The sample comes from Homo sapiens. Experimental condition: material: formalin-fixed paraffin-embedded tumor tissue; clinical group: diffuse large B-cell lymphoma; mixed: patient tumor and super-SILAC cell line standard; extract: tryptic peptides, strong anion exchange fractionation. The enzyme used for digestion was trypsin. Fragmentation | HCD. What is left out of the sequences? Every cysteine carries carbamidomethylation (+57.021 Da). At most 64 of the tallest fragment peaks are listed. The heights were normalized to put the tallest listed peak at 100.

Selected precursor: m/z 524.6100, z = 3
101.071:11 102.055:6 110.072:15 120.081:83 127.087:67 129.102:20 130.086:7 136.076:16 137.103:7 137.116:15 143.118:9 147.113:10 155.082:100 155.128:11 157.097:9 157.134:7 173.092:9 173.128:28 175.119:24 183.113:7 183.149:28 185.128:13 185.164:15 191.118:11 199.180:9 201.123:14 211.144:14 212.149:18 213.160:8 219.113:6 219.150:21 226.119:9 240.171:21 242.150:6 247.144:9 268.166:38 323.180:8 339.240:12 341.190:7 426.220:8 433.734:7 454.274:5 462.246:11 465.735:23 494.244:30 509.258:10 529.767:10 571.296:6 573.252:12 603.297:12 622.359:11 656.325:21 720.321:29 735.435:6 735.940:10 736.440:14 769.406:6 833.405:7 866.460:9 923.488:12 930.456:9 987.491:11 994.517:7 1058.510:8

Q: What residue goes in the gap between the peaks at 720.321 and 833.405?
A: A difference of 113.084 is observed; it matches leucine or isoleucine (L/I), residue mass 113.084.

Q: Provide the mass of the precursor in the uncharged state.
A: The expression (m/z − 1.00728) × 3 evaluates to 1570.808 Da.

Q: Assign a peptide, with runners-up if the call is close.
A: GPLVFAGPIFM(+15.99)NHR (99%)

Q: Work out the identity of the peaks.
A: 175.119 -> y_1, 426.220 -> y_3, 573.252 -> y_4, 720.321 -> y_5, 833.405 -> y_6, 930.456 -> y_7, 465.735 -> y_7(2+), 987.491 -> y_8, 494.244 -> y_8(2+), 1058.510 -> y_9, 529.767 -> y_9(2+), 603.297 -> y_10(2+), 155.082 -> b_2, 268.166 -> b_3, 509.258 -> y_4-CH4SO, 656.325 -> y_5-CH4SO, 769.406 -> y_6-CH4SO, 866.460 -> y_7-CH4SO, 433.734 -> y_7-CH4SO(2+), 923.488 -> y_8-CH4SO, 462.246 -> y_8-CH4SO(2+), 994.517 -> y_9-CH4SO, 571.296 -> y_10-CH4SO(2+), 127.087 -> a_2, 240.171 -> a_3, 183.149 -> internal PL-CO, 185.164 -> internal LV-CO, 191.118 -> internal FA-CO, 211.144 -> internal PL, 213.160 -> internal LV, 219.113 -> internal FA, 219.150 -> internal VF-CO, 226.119 -> internal AGP, 247.144 -> internal VF, 110.072 -> imm H, 120.081 -> imm F

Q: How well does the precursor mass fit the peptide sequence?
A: Theoretical m/z = 524.6099, thus error = +0.2 ppm.

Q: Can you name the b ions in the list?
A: b2 and b3.

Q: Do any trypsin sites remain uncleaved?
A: Zero missed sites.

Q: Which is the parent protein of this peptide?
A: E3 ubiquitin-protein ligase MYCBP2 (MYCBP2, O75592), residues 877 to 890.